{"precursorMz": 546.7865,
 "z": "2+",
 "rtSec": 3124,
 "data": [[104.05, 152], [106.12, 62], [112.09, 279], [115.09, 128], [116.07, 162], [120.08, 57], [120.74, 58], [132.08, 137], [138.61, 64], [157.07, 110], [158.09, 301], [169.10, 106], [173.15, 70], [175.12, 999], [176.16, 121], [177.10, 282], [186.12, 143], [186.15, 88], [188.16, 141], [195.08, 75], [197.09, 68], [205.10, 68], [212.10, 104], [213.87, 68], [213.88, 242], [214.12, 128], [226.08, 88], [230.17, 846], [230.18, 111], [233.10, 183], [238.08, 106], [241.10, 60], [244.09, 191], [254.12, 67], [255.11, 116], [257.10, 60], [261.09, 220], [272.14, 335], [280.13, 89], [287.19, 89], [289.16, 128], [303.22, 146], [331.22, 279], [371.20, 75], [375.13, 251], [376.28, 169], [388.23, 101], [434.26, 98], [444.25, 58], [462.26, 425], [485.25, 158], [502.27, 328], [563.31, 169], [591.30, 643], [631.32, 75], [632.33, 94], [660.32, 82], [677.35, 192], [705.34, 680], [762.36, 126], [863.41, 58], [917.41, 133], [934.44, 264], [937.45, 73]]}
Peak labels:
104.05 → imm. M
112.09 → imm. R-NH3
158.09 → y1-NH3
175.12 → y1
186.12 → internal NV-CO
214.12 → internal NV
226.08 → internal EN-H2O
230.17 → whole tag
233.10 → internal ME-CO
244.09 → internal EN
261.09 → internal ME
272.14 → y2-NH3
289.16 → y2
303.22 → a1
331.22 → b1
371.20 → y3-NH3
375.13 → internal MEN
388.23 → y3
434.26 → a2
444.25 → b2-H2O
462.26 → b2
485.25 → y4-NH3
502.27 → y4
563.31 → a3
591.30 → b3
631.32 → y5
677.35 → a4
705.34 → b4
762.36 → y6
Top candidate: (+229.16)-TMENVNR (prob. 0.99)
Modifications: a TMT 6/10/11-plex tag on the N-terminus
Precursor error: -1.1 ppm
Intensity explained: 67%
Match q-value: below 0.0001
Source protein: Centrosome-associated zinc finger protein Cp190 (Cp190, Q24478)
Order taken from the database: none

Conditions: The origin of the sample is Drosophila melanogaster. Sample details: material: whole embryos; time: 3-5 h after egg laying (post-MZT); extract: iPOND streptavidin pull-down of EdU-labelled nascent chromatin; multiplexed conditions: EdU pulse and thymidine chase replicates. The digesting enzyme was trypsin. Acquired with HCD fragmentation.